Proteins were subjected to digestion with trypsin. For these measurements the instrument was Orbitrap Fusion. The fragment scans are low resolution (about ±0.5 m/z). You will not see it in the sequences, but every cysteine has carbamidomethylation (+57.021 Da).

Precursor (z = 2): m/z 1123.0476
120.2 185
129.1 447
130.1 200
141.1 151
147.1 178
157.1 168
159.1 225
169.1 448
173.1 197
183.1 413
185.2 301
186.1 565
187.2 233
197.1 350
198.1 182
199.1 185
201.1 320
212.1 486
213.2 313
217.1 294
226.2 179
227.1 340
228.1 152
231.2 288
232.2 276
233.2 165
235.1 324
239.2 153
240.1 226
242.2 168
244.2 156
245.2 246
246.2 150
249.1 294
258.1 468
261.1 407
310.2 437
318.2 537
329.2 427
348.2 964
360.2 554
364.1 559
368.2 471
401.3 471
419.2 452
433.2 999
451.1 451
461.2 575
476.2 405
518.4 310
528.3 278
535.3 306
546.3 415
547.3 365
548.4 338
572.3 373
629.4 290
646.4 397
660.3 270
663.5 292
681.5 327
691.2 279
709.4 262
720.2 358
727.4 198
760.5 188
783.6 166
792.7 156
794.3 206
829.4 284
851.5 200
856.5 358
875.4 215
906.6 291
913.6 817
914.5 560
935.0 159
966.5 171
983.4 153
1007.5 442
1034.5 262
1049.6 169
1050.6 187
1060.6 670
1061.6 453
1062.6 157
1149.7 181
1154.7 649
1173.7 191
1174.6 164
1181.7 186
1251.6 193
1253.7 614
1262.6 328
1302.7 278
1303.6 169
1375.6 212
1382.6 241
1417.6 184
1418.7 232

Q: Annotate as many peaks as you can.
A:
660.3 y5
856.5 y7
913.6 y8
1060.6 y9
1173.7 y10
1302.7 y11
1417.6 y12
217.1 b2
364.1 b3
451.1 b4
727.4 b6
157.1 y1-H2O
199.1 b2-H2O
433.2 b4-H2O
546.3 b5-H2O
709.4 b6-H2O or y12^2
120.2 immonium F
914.5 y8+i
1061.6 y9+i
1174.6 y10+i
1303.6 y11+i

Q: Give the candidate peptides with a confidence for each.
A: TDM[Oxidation]SIYTDEIFGPVLCIVR 99%

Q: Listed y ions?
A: y5, y7, y8, y9, y10, y11 and y12.

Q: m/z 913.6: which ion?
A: You are looking at y8 at m/z 913.6, which corresponds to the last 8 residues (GPVLCIVR), charge 1+.